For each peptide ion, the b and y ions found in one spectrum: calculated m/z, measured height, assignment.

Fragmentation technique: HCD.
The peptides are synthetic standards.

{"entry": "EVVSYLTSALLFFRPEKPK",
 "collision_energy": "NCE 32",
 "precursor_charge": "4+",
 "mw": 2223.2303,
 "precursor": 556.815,
 "masses": [147.113,229.118,244.166,328.187,372.261,387.897,415.219,451.266,524.801,578.282,581.343,598.356,637.885,673.403,691.366,716.919,754.457,767.443,792.414,823.985,901.525,905.517,949.033,950.483,1048.594,1161.678,1274.762],
 "heights": [5,15,55,5,9,1,5,13,63,10,87,15,74,58,8,100,4,89,2,21,11,6,4,1,18,8,1],
 "assignment": ["y1","b2","y2","b3","y3","y9^3","b4","y7^2","y8^2","b5","y9^2","y5","y10^2","y11^2","b6","y12^2","y6","y13^2","b7","y14^2","y7","y15^2","y16^2","b9","y8","y9","y10"]}

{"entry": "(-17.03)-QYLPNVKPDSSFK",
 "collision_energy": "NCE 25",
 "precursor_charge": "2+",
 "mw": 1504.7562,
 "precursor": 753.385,
 "masses": [147.113,294.181,381.213,388.187,468.245,511.269,559.796,599.282,616.338,680.325,698.351,808.420,907.488,1021.531,1038.526,1118.584,1212.589,1359.658],
 "heights": [6,5,1,3,16,1,100,5,8,26,12,18,4,3,6,11,1,1],
 "assignment": ["y1","y2","y3","b3","y4","y9^2","y10^2","b5","y11^2","y6","b6","y7","y8","y9","b9","y10","b11","b12"]}

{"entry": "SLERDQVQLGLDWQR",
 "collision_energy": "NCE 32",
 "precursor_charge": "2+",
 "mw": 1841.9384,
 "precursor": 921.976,
 "masses": [175.119,201.123,486.267,489.257,601.294,757.397,774.389,828.421,887.473,956.480,1015.532,1069.564,1114.600,1239.669,1242.659,1354.696,1357.686],
 "heights": [33,6,6,100,22,17,17,11,11,11,11,6,6,6,11,67,6],
 "assignment": ["y1","b2","b4","y3","b5","y12^2","y6","b7","y7","b8","y8","b9","y9","b11","y10","b12","y11"]}

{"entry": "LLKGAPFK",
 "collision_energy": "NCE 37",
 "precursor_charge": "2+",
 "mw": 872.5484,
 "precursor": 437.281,
 "masses": [147.113,227.175,294.181,324.197,380.739,391.234,412.292,462.271,483.329,519.293,647.388,760.472],
 "heights": [47,5,26,9,3,100,3,13,12,54,43,10],
 "assignment": ["y1","b2","y2","y6^2","y7^2","y3","b4","y4","b5","y5","y6","y7"]}

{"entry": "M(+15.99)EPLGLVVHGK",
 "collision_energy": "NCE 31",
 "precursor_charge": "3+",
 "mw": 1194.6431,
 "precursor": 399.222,
 "masses": [147.113,171.100,204.134,220.634,270.169,277.085,326.711,341.193,355.221,374.138,411.763,440.262,460.290,487.222,539.330,544.244,652.414,657.328,709.436,756.396,822.520],
 "heights": [6,7,33,13,16,21,4,100,8,7,6,82,25,4,60,25,9,12,58,2,22],
 "assignment": ["y1","y3^2","y2","y4^2","y5^2","b2","y6^2","y3","y7^2","b3","y8^2","y4","y9^2","b4","y5","b5","y6","b6","y7","b7","y8"]}

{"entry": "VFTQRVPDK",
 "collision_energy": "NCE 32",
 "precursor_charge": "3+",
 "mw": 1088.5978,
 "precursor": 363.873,
 "masses": [147.113,180.100,247.144,262.140,307.685,359.193,371.714,422.238,458.261,472.253,495.772,614.362,632.352,742.421,843.468],
 "heights": [100,1,7,28,2,64,10,63,5,4,24,25,16,35,34],
 "assignment": ["y1","y3^2","b2","y2","y5^2","y3","y6^2","y7^2","y4","b8^2","y8^2","y5","b5","y6","y7"]}

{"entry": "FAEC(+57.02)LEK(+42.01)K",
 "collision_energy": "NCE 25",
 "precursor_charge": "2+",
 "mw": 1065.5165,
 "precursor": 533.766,
 "masses": [147.113,219.113,317.218,348.155,360.191,424.713,446.261,460.231,508.186,559.345,621.270,719.376,750.313,848.418,919.455],
 "heights": [15,87,24,21,4,29,24,14,7,27,5,52,4,100,36],
 "assignment": ["y1","b2","y2","b3","y5^2","y6^2","y3","y7^2","b4","y4","b5","y5","b6","y6","y7"]}

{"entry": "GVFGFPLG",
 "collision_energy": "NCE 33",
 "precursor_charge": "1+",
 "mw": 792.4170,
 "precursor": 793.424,
 "masses": [157.097,189.123,286.176,304.166,361.187,433.245,508.255,605.308],
 "heights": [2,6,100,6,29,8,5,2],
 "assignment": ["b2","y2","y3","b3","b4","y4","b5","b6"]}

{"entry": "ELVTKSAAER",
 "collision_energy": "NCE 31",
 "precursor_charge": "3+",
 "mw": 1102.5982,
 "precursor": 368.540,
 "masses": [175.119,243.134,304.162,331.185,375.199,381.709,431.243,446.236,533.268,661.363,762.410],
 "heights": [20,1,7,17,22,26,11,21,100,22,11],
 "assignment": ["y1","b2","y2","y6^2","y3","y7^2","y8^2","y4","y5","y6","y7"]}

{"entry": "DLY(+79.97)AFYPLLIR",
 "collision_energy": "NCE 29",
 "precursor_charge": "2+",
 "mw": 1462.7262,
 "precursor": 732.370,
 "masses": [175.119,229.118,288.203,401.287,472.148,514.371,543.185,611.424,618.315,690.253,774.487,921.556,992.593,1235.622],
 "heights": [23,22,6,6,49,4,42,100,17,13,67,68,69,83],
 "assignment": ["y1","b2","y2","y3","b3","y4","b4","y5","y9^2","b5","y6","y7","y8","y9"]}

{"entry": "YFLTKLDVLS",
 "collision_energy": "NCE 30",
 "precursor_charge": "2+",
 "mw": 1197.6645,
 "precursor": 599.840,
 "masses": [106.050,219.134,311.139,424.223,441.242,490.776,525.271,546.313,653.366,674.408,766.450,775.456,881.477,888.540,980.545,1035.609,1093.629],
 "heights": [27,38,100,13,8,4,9,1,4,11,8,29,31,61,77,9,5],
 "assignment": ["y1","y2","b2","b3","b7^2","b8^2","b4","y5","b5","y6","b6","y7","b7","y8","b8","y9","b9"]}

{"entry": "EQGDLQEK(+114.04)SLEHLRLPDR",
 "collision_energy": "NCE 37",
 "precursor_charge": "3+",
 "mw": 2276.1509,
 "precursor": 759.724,
 "masses": [175.119,258.108,315.130,328.696,385.238,387.199,453.767,500.283,518.288,543.241,574.830,618.346,739.415,803.937,867.966,924.508,982.021,1010.532],
 "heights": [100,11,4,3,4,24,25,16,9,4,13,52,48,49,40,40,10,36],
 "assignment": ["y1","b2","b3","y5^2","y6^2","y3","y7^2","y4","y8^2","b5","y9^2","y10^2","y11^2","y12^2","y13^2","y14^2","y15^2","y16^2"]}

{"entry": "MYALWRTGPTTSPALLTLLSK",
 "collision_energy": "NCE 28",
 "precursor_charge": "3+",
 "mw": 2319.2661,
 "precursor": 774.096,
 "masses": [147.113,234.145,295.111,347.229,366.148,460.313,478.313,479.232,521.829,561.361,665.312,671.403,674.445,767.380,787.529,821.413,828.488,858.566,921.528,955.619,978.070,979.482,1013.588,1042.651,1095.120,1143.698,1278.630,1365.662],
 "heights": [3,8,36,6,41,4,27,4,4,9,4,5,8,4,8,4,14,7,47,44,42,7,100,9,23,4,5,8],
 "assignment": ["y1","y2","b2","y3","b3","y4","y9^2","b4","y10^2","y5","b5","y13^2","y6","b14^2","y7","b6","y16^2","y8","y17^2","y9","y18^2","b8","y19^2","y10","y20^2","y11","b11","b12"]}

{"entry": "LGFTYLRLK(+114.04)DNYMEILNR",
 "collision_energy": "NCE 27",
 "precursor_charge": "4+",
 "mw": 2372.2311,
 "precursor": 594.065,
 "masses": [171.113,175.119,258.169,289.162,318.181,388.210,402.246,419.229,469.742,515.330,533.616,577.296,582.292,620.310,644.373,652.344,686.026,705.346,718.388,735.049,754.056,761.888,775.413,799.920,839.938,851.477,865.440,896.480,929.961,938.476,964.561,978.012,1028.536,1052.519,1167.546],
 "heights": [14,5,5,11,4,3,36,3,1,42,2,2,4,1,100,5,9,2,19,11,24,3,37,14,5,6,7,8,7,5,3,10,11,3,3],
 "assignment": ["b2","y1","y4^2","y2","b3","y6^2","y3","b4","y7^2","y4","b12^3","b13^3","b5","b14^3","y5","y14^3","y15^3","y10^2","b11^2","y16^3","y17^3","y11^2","y6","b12^2","y12^2","b7","b13^2","y13^2","b14^2","y7","b8","y14^2","y15^2","y8","y9"]}